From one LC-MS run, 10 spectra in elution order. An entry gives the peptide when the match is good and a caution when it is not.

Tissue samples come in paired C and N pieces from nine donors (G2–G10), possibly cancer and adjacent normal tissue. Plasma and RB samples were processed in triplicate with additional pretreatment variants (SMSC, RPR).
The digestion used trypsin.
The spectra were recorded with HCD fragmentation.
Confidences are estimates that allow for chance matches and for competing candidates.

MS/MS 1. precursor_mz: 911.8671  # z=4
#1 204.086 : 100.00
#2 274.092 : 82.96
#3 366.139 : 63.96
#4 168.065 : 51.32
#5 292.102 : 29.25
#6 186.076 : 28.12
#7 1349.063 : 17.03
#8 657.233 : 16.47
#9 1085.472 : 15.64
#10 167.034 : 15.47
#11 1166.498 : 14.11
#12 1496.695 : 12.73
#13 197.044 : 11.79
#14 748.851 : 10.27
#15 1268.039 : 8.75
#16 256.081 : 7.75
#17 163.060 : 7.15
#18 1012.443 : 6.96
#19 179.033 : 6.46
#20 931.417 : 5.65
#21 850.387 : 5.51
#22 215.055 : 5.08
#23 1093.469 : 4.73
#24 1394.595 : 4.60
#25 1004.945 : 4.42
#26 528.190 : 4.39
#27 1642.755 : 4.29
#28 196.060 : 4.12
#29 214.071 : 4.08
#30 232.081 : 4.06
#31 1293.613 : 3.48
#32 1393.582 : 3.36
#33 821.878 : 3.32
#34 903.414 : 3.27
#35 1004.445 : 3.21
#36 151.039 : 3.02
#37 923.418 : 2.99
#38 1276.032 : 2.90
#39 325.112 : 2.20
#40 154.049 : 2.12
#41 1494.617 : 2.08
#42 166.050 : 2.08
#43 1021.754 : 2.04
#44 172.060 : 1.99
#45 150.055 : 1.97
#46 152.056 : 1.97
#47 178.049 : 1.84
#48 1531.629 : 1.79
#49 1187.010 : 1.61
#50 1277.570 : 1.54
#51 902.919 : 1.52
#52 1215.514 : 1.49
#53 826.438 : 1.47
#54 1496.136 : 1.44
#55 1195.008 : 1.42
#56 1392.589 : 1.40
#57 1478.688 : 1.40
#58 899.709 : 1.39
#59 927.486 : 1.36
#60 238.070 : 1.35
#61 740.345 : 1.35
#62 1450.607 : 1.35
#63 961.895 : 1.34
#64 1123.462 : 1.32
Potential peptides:
1. DN[Glycan:HexNAc4Hex5Fuc1NeuAc2]HTHSDIQVK (0.90)
Chemical formula: C143H230N24O85
Calculated mass: 3643.4413 Da
Error: -0.5 ppm
Share of listed intensity explained: 70%
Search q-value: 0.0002
Explained peaks: 168.065 -> oxonium HexNAc-2H2O | 186.076 -> oxonium HexNAc-H2O | 204.086 -> oxonium HexNAc | 274.092 -> oxonium NeuAc-H2O | 292.102 -> oxonium NeuAc | 366.139 -> oxonium HexHexNAc | 528.190 -> oxonium Hex2HexNAc | 657.233 -> oxonium HexHexNAcNeuAc | 748.851 -> Y1^2 | 821.878 -> Y1+Fuc^2 | 826.438 -> y7 | 850.387 -> Y2^2 | 923.418 -> Y2+Fuc^2 | 927.486 -> y8 | 931.417 -> Y3^2 | 1012.443 -> Y4^2 | 1093.469 -> Y5^2 | 1293.613 -> Y0 | 1496.695 -> Y1 | 1642.755 -> Y1+Fuc

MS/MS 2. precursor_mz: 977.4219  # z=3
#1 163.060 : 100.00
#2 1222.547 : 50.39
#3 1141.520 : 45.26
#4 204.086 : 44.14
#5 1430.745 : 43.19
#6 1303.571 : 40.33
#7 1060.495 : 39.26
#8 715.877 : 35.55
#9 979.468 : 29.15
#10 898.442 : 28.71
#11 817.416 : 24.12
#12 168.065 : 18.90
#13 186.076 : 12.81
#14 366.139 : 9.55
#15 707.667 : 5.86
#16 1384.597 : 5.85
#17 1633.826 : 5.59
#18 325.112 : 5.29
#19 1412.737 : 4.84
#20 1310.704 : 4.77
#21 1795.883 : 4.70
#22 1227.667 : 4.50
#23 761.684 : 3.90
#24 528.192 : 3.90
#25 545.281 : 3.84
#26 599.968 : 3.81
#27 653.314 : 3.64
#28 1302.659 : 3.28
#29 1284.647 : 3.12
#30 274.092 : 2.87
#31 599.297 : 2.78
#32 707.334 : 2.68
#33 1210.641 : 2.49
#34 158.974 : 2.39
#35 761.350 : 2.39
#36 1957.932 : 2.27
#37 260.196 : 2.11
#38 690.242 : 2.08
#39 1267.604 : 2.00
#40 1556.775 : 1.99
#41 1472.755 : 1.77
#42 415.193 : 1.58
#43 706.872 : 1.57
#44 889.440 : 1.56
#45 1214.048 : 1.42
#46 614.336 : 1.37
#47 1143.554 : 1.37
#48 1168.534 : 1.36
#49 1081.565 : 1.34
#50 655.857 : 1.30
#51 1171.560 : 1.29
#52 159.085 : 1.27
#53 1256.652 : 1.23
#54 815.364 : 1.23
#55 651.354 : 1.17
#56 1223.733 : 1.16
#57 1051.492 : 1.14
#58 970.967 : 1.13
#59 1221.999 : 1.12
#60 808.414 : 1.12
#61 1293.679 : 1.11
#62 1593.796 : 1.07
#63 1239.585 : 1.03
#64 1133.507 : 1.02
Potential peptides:
1. EERPLN[Glycan:HexNAc2Hex8]ASALK (0.90)
Chemical formula: C116H196N18O68
Calculated mass: 2929.2432 Da
Error: +0.2 ppm
Share of listed intensity explained: 51%
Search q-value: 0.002
Explained peaks: 168.065 -> oxonium HexNAc-2H2O | 186.076 -> oxonium HexNAc-H2O | 204.086 -> oxonium HexNAc | 260.196 -> y2 | 366.139 -> oxonium HexHexNAc | 415.193 -> b3 | 528.192 -> oxonium Hex2HexNAc | 545.281 -> Y2^3 | 599.297 -> Y3^3 | 614.336 -> Y0^2 | 653.314 -> Y4^3 | 707.334 -> Y5^3 | 707.667 -> Y5^3+i | 715.877 -> Y1^2 | 817.416 -> Y2^2 | 898.442 -> Y3^2 | 979.468 -> Y4^2 | 1060.495 -> Y5^2 | 1081.565 -> b10 | 1227.667 -> Y0 | 1430.745 -> Y1 | 1633.826 -> Y2 | 1795.883 -> Y3 | 1957.932 -> Y4

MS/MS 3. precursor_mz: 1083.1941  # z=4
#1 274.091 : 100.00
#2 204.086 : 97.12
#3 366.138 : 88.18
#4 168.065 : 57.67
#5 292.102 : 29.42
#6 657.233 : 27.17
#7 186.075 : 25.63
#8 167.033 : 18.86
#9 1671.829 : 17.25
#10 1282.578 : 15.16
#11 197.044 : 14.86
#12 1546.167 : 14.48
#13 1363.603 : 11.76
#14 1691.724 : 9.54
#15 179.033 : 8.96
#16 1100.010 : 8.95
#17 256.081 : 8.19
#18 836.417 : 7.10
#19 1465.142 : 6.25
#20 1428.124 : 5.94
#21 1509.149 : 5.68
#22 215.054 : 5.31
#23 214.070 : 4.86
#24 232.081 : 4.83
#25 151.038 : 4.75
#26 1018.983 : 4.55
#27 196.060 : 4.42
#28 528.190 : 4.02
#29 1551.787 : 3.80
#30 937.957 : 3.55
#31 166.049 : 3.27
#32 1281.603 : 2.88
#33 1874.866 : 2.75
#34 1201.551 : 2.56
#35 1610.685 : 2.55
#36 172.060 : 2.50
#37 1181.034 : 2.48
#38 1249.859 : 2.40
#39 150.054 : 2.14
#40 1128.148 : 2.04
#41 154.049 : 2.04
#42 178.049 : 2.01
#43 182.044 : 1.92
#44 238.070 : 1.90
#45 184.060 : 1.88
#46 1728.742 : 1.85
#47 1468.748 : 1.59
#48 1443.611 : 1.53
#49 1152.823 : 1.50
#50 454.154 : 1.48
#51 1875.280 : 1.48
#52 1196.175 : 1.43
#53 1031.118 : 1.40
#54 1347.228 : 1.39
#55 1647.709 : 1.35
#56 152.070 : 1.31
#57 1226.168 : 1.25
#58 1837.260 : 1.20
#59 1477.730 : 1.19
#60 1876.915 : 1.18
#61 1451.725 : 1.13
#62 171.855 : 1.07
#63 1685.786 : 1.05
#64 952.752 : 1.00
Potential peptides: unknown

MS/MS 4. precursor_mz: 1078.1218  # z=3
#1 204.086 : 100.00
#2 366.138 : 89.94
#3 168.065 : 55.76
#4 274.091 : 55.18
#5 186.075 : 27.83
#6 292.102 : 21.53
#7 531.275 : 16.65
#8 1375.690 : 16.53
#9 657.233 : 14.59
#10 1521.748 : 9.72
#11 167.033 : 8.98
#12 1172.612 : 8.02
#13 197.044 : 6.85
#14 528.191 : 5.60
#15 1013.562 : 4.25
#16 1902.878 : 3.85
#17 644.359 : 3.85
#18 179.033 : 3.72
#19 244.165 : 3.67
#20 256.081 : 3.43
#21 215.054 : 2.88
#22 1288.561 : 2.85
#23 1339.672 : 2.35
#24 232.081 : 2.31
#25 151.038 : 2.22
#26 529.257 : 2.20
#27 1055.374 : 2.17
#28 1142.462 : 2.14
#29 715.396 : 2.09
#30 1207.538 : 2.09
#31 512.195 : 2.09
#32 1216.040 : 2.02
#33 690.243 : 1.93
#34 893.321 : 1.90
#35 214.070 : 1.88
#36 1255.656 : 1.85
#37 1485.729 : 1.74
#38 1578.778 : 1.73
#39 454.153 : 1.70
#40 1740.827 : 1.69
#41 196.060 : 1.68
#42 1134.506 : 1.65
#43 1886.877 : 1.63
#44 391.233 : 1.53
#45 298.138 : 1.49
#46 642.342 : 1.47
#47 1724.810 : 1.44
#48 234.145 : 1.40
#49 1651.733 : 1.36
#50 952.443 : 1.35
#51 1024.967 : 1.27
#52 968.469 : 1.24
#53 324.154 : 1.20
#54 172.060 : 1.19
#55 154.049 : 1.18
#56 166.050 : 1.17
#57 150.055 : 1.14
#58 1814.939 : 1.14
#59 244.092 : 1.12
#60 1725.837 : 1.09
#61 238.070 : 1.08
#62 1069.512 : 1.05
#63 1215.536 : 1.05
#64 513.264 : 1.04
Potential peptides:
1. N[Glycan:HexNAc4Hex5Fuc1NeuAc1]ETLALPAESK (0.90)
Chemical formula: C129H214N18O76
Calculated mass: 3231.3434 Da
Error: +0.1 ppm
Share of listed intensity explained: 84%
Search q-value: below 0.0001
Explained peaks: 168.065 -> oxonium HexNAc-2H2O | 186.075 -> oxonium HexNAc-H2O | 204.086 -> oxonium HexNAc | 234.145 -> y2 | 244.092 -> b2 | 274.091 -> oxonium NeuAc-H2O | 292.102 -> oxonium NeuAc | 298.138 -> internal PAE | 366.138 -> oxonium HexHexNAc | 512.195 -> oxonium HexHexNAcFuc | 513.264 -> y5-H2O | 528.191 -> oxonium Hex2HexNAc | 529.257 -> b5 | 531.275 -> y5 | 642.342 -> b6 | 644.359 -> y6 | 657.233 -> oxonium HexHexNAcNeuAc | 715.396 -> y7 | 1172.612 -> Y0 | 1375.690 -> Y1 | 1521.748 -> Y1+Fuc | 1578.778 -> Y2 | 1740.827 -> Y3 | 1902.878 -> Y4

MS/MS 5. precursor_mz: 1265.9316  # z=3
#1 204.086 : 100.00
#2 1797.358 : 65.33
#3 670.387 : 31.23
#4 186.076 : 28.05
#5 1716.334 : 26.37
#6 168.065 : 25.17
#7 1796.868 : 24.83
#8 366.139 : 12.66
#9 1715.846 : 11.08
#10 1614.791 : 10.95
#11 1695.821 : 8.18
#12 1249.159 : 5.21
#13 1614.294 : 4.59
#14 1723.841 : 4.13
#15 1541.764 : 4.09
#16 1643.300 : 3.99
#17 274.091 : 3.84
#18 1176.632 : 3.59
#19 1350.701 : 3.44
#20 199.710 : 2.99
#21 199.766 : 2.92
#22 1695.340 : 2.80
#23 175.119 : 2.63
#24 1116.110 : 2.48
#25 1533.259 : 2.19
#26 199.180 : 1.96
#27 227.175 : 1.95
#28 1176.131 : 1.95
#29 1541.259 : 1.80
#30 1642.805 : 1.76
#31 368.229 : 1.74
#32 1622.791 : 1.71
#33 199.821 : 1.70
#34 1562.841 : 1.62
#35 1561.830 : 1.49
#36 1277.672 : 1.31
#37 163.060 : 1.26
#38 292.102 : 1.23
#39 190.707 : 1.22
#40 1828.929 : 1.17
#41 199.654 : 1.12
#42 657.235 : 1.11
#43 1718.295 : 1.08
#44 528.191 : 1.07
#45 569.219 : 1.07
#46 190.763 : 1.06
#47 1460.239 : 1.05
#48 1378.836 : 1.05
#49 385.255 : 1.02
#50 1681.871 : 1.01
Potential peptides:
1. IIVPLNNRENISDPTSPLR, glycosylated (about 1648 Da of glycan, composition uncertain) (0.90)
Explained peaks: 168.065 -> oxonium HexNAc-2H2O | 175.119 -> y1 | 186.076 -> oxonium HexNAc-H2O | 199.180 -> a2 | 204.086 -> oxonium HexNAc | 227.175 -> b2 | 366.139 -> oxonium HexHexNAc | 368.229 -> y3-NH3 | 385.255 -> y3 | 528.191 -> oxonium Hex2HexNAc | 670.387 -> y6 | 1176.131 -> Y1^2 | 1176.632 -> Y1^2+i | 1249.159 -> Y1+Fuc^2 | 1277.672 -> Y2^2 | 1350.701 -> Y2+Fuc^2

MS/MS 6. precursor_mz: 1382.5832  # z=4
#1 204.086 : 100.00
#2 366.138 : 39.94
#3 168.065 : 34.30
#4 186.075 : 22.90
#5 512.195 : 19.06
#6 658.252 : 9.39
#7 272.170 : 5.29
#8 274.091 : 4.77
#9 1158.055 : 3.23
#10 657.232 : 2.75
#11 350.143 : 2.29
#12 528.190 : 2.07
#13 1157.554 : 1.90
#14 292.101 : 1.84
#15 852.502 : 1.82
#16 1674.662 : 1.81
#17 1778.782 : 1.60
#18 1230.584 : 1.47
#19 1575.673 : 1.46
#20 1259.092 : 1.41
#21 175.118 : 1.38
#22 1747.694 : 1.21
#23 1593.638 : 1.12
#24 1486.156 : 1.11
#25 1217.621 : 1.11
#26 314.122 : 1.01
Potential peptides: none found

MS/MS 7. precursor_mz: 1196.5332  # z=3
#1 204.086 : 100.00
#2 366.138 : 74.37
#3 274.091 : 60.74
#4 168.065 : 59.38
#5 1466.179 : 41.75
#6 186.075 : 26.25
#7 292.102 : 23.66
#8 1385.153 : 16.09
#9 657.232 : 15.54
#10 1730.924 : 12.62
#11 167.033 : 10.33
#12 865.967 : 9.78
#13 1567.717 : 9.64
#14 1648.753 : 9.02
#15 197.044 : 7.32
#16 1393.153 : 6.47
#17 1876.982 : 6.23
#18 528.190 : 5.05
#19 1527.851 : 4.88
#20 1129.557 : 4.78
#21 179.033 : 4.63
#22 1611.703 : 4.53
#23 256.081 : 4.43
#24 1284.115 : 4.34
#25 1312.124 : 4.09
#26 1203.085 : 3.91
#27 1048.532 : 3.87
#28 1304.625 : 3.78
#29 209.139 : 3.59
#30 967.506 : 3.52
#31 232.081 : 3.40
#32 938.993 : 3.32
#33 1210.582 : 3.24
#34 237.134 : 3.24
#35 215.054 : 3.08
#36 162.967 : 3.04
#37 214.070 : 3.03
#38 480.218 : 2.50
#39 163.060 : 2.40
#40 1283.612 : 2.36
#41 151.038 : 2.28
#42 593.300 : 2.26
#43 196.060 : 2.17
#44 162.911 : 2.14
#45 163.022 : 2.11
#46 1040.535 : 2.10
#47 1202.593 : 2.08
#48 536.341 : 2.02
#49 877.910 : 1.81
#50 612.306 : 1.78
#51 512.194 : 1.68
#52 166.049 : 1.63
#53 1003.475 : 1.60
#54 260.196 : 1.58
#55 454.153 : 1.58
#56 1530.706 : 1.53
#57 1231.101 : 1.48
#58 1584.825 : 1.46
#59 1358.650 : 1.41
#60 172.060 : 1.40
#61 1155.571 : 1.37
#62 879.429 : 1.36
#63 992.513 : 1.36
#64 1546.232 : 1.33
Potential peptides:
1. HVNEIN[Glycan:HexNAc4Hex5Fuc1NeuAc1]ATIYLLK (0.90)
Chemical formula: C149H243N23O77
Calculated mass: 3586.5806 Da
Error: -0.8 ppm
Share of listed intensity explained: 72%
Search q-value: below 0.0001
Explained peaks: 168.065 -> oxonium HexNAc-2H2O | 186.075 -> oxonium HexNAc-H2O | 204.086 -> oxonium HexNAc | 209.139 -> a2 | 237.134 -> b2 | 260.196 -> y2 | 274.091 -> oxonium NeuAc-H2O | 292.102 -> oxonium NeuAc | 366.138 -> oxonium HexHexNAc | 480.218 -> b4 | 512.194 -> oxonium HexHexNAcFuc | 528.190 -> oxonium Hex2HexNAc | 536.341 -> y4 | 593.300 -> b5 | 657.232 -> oxonium HexHexNAcNeuAc | 865.967 -> Y1^2 | 879.429 -> b8 | 938.993 -> Y1+Fuc^2 | 967.506 -> Y2^2 | 992.513 -> b9 | 1040.535 -> Y2+Fuc^2 | 1048.532 -> Y3^2 | 1129.557 -> Y4^2 | 1155.571 -> b10 | 1210.582 -> Y5^2 | 1527.851 -> Y0 | 1730.924 -> Y1 | 1876.982 -> Y1+Fuc

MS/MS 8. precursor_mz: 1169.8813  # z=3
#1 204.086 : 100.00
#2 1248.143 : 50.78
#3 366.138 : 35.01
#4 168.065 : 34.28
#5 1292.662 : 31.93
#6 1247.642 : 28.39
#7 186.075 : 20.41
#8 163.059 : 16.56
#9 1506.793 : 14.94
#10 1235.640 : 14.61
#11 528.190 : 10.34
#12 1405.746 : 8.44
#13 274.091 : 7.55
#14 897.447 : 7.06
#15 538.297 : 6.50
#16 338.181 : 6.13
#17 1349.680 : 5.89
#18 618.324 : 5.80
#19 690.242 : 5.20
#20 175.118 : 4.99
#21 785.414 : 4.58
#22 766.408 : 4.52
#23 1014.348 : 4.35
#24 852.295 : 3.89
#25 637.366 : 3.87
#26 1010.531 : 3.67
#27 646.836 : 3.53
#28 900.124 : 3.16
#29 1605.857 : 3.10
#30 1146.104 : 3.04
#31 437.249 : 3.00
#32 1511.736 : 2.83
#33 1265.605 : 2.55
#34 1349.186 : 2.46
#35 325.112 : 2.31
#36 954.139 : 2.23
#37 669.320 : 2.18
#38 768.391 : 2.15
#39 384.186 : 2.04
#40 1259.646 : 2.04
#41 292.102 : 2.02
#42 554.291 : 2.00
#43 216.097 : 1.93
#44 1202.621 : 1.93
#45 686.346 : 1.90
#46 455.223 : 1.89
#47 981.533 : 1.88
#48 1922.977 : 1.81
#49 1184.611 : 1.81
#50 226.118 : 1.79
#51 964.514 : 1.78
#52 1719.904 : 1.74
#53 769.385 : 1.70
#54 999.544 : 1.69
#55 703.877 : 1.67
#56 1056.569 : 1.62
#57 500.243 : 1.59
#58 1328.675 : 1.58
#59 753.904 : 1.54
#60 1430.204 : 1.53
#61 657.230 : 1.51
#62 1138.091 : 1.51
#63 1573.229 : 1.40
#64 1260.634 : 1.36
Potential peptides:
1. VSVNTANVTLGPQLMEVTVYR, glycosylated (about 1216 Da of glycan, composition uncertain) (0.90)
Explained peaks: 168.065 -> oxonium HexNAc-2H2O | 175.118 -> y1 | 186.075 -> oxonium HexNAc-H2O | 204.086 -> oxonium HexNAc | 216.097 -> internal NT | 226.118 -> internal PQ | 338.181 -> y2 | 366.138 -> oxonium HexHexNAc | 437.249 -> y3 | 528.190 -> oxonium Hex2HexNAc | 538.297 -> y4 | 554.291 -> b6-H2O | 618.324 -> y10^2 | 637.366 -> y5 | 646.836 -> y11^2 | 669.320 -> b7-NH3 | 686.346 -> b7 | 753.904 -> y13^2 | 766.408 -> y6 | 768.391 -> b8-NH3 | 785.414 -> b8 | 897.447 -> y7 | 981.533 -> b10-H2O | 999.544 -> b10 | 1010.531 -> y8 | 1056.569 -> b11 | 1146.104 -> Y0^2 | 1235.640 -> y10 | 1247.642 -> Y1^2 | 1248.143 -> Y1^2+i | 1292.662 -> y11 | 1349.186 -> Y2^2 | 1349.680 -> Y2^2+i | 1405.746 -> y12 | 1430.204 -> Y3^2 | 1506.793 -> y13 | 1605.857 -> y14 | 1719.904 -> y15

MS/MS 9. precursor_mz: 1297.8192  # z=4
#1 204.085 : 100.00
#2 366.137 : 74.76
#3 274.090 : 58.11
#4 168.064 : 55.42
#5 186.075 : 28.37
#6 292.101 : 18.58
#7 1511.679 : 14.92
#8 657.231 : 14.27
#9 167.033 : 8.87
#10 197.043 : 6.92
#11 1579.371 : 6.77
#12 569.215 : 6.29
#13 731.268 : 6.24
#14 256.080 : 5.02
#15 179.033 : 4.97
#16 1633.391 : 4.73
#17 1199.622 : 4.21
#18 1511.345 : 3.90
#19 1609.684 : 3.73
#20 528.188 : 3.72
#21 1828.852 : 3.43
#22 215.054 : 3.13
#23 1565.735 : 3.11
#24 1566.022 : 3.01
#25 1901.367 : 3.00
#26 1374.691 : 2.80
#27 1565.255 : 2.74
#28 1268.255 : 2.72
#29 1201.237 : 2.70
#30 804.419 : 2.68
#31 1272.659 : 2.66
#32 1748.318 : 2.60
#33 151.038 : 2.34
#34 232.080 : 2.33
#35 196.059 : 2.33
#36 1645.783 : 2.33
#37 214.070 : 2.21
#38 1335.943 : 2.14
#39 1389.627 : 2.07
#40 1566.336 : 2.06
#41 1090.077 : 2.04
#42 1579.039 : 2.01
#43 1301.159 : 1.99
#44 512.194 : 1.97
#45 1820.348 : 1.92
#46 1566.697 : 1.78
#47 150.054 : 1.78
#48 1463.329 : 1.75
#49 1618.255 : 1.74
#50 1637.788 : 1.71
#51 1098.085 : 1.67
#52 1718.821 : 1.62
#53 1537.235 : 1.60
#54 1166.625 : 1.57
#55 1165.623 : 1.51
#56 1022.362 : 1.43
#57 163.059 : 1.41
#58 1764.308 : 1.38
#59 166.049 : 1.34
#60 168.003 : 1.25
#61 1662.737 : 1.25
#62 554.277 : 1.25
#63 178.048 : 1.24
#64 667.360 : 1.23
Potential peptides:
1. LGSFEGLVN[Glycan:HexNAc7Hex7Fuc1NeuAc1]LTFIHLQHNR (0.90)
Chemical formula: C215H343N37O109
Calculated mass: 5187.2434 Da
Error: +0.8 ppm
Share of listed intensity explained: 72%
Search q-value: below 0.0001
Explained peaks: 168.064 -> oxonium HexNAc-2H2O | 186.075 -> oxonium HexNAc-H2O | 204.085 -> oxonium HexNAc | 274.090 -> oxonium NeuAc-H2O | 292.101 -> oxonium NeuAc | 366.137 -> oxonium HexHexNAc | 512.194 -> oxonium HexHexNAcFuc | 528.188 -> oxonium Hex2HexNAc | 554.277 -> y4 | 657.231 -> oxonium HexHexNAcNeuAc | 667.360 -> y5 | 804.419 -> y6 | 1098.085 -> Y0^2 | 1165.623 -> y9 | 1166.625 -> y9+i | 1199.622 -> Y1^2 | 1272.659 -> Y1+Fuc^2 | 1301.159 -> Y2^2

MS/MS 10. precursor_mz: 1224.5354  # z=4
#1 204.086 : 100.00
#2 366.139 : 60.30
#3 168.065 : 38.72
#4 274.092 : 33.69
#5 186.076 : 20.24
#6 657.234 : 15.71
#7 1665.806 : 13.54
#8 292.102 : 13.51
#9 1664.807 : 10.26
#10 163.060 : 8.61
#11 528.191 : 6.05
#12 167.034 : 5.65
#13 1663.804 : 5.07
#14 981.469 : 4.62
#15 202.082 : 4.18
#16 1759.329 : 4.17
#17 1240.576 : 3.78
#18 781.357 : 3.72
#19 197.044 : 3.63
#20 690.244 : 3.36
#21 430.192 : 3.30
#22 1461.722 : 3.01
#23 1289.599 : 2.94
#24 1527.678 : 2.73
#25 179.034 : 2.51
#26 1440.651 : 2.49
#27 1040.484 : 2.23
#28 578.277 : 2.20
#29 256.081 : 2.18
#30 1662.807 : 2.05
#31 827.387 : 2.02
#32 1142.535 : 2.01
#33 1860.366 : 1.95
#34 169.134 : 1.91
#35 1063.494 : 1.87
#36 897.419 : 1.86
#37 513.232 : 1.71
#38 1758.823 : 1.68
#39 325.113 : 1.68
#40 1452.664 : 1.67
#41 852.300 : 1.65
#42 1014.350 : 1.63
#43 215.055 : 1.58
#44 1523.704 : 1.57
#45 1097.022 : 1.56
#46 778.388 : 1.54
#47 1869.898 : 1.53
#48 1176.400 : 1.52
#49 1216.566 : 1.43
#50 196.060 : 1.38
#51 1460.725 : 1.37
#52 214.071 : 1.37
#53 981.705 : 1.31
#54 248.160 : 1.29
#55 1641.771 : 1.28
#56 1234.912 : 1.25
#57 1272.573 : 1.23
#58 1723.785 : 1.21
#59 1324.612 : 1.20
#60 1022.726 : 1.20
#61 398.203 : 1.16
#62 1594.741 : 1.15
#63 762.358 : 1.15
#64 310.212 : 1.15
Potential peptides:
1. SNLDPSNVDSLFYAAQASQALSGC[Carbamidomethyl]EISISNETK plus an N-glycan near 1378 Da; its composition is open (0.90)
Explained peaks: 168.065 -> oxonium HexNAc-2H2O | 186.076 -> oxonium HexNAc-H2O | 202.082 -> b2 | 204.086 -> oxonium HexNAc | 248.160 -> y2 | 366.139 -> oxonium HexHexNAc | 398.203 -> internal PSNV | 430.192 -> b4 | 513.232 -> internal PSNVD | 528.191 -> oxonium Hex2HexNAc | 578.277 -> y5 | 778.388 -> y7 | 827.387 -> b8 | 1142.535 -> b11 | 1240.576 -> Y1^3 | 1272.573 -> b12-NH3 | 1289.599 -> b12 | 1324.612 -> y12 | 1452.664 -> b13 | 1523.704 -> b14 | 1594.741 -> b15 | 1758.823 -> Y0^2 | 1759.329 -> Y0^2+i | 1860.366 -> Y1^2